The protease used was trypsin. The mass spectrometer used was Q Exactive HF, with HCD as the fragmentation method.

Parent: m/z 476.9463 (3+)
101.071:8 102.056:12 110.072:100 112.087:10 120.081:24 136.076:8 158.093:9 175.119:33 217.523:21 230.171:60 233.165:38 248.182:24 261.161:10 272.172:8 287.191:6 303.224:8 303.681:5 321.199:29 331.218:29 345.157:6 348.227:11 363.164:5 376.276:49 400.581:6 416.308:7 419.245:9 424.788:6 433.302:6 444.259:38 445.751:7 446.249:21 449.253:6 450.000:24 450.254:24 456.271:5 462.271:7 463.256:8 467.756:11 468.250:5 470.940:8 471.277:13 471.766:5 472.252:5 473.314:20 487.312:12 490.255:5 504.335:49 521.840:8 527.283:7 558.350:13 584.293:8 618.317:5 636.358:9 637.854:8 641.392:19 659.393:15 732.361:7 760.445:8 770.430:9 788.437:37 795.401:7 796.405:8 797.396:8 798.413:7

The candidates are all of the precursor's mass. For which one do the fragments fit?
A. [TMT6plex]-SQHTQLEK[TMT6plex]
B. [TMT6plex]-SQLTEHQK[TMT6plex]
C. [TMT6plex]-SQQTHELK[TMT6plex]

Option B. Compare the matched b and y ions: 2 for A, 10 for B and 2 for C.

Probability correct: 99%
Identified fragments:
110.07 → immonium H
230.17 → cleaved tag
376.28 → y1
504.34 → y2
788.44 → b5
321.20 → y3(2+)
641.39 → y3
659.39 → b4
558.35 → b3
471.28 → prec-NH3(3+)
102.06 → immonium E
487.31 → y2-NH3
770.43 → y4
470.94 → prec-H2O(3+)
463.26 → b6(2+)
101.07 → immonium Q
760.45 → a5
527.28 → b7(2+)